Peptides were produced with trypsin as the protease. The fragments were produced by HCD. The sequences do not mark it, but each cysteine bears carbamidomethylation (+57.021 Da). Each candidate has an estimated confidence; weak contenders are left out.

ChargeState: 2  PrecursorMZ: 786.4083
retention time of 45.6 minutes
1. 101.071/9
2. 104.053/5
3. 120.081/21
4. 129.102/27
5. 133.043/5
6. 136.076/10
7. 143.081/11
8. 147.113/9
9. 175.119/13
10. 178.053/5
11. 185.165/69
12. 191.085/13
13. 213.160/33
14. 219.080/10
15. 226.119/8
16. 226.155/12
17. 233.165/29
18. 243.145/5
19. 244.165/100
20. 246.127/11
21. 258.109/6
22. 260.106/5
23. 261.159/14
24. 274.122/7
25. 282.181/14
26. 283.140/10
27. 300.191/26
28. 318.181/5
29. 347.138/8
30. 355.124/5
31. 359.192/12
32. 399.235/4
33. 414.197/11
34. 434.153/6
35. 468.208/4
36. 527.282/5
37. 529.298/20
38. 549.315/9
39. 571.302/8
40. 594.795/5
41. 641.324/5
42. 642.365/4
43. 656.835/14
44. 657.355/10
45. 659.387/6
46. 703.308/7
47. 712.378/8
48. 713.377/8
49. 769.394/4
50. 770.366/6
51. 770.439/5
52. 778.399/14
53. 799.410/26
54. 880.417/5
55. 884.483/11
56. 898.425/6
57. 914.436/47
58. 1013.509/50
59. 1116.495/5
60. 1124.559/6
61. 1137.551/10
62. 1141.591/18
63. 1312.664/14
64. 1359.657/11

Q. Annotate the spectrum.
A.
ion	m/z
imm. Q	101.071
imm. M	104.053
y1-H2O	129.102
y1	147.113
a2	185.165
internal-SM-CO	191.085
b2	213.160
internal-SM	219.080
y2-H2O	226.155
y2	244.165
internal-QE	258.109
internal-MQ	260.106
b3-H2O	282.181
b3	300.191
internal-SMQ	347.138
y3	359.192
internal-QGLD	414.197
y5	529.298
y6	657.355
y7	770.439
y8	884.483
b8-NH3	898.425
y10-NH3	1124.559
y10	1141.591
y12	1359.657

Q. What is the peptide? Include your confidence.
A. LVSMQENLQGLDPK
Match probability: 99%
Other contenders: none close

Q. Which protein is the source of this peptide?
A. Scavenger receptor class A member 3 (Scara3, Q8C850), residues 98 to 111.